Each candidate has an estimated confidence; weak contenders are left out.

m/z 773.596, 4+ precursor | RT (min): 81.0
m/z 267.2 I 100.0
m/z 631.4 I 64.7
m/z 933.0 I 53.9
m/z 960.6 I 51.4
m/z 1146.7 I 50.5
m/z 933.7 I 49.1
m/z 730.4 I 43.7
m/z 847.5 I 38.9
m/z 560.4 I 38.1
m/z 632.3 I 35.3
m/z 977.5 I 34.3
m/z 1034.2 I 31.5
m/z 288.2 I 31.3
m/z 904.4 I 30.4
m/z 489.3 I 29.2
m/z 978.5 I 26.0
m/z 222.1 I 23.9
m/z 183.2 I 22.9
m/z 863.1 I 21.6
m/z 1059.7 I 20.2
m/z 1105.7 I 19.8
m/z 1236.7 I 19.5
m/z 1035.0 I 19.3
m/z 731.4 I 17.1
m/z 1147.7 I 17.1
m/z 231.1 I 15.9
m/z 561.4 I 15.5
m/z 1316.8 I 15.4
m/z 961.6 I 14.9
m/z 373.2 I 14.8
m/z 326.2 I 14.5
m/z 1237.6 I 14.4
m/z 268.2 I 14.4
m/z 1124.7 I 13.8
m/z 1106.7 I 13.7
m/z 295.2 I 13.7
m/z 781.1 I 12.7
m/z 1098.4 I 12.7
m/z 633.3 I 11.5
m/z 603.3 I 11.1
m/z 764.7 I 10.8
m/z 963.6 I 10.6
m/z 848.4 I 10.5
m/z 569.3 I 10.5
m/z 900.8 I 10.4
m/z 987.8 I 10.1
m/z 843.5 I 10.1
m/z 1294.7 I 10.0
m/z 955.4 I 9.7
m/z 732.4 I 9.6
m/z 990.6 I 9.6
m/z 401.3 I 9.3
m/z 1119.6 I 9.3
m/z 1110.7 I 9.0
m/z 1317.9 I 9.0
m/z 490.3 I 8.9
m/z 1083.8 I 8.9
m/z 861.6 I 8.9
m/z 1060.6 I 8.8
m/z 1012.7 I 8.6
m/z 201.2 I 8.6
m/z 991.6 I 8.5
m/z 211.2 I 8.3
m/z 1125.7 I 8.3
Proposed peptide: MYPIDFEKDDDSN(+0.98)FHMDFIVAASNLR
Confidence: 60%
Other contenders: MYPIDFEKDDDSNFHMDFIVAASNLR at M+1, 5%
The 1 Da shift has two readings: isotope or deamidation.
Measured neutral mass: 3090.355 Da
Ions assigned for the first candidate: 288.2 = y2; 489.3 = y4; 560.4 = y5; 631.4 = y6; 730.4 = y7; 843.5 = y8; 990.6 = y9; 1105.7 = y10; 1236.7 = y11; 1034.2 = y18^2; 1098.4 = y19^2; 900.8 = y23^3; 987.8 = y25^3; 295.2 = b2; 267.2 = a2; 490.3 = y4 M+1; 561.4 = y5 M+1; 632.3 = y6 M+1; 731.4 = y7 M+1; 1106.7 = y10 M+1; 1237.6 = y11 M+1

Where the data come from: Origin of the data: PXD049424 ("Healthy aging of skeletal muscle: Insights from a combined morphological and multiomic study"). Sample: Homo sapiens. Conditions of this sample: material: skeletal muscle biopsy; clinical group: healthy (no neuromuscular disorder); extract: whole tissue protein lysate, tryptic digest. Proteins were cut into peptides with trypsin. Run on Orbitrap Fusion Lumos, fragmented with HCD. Fragment tolerance: 0.5 m/z.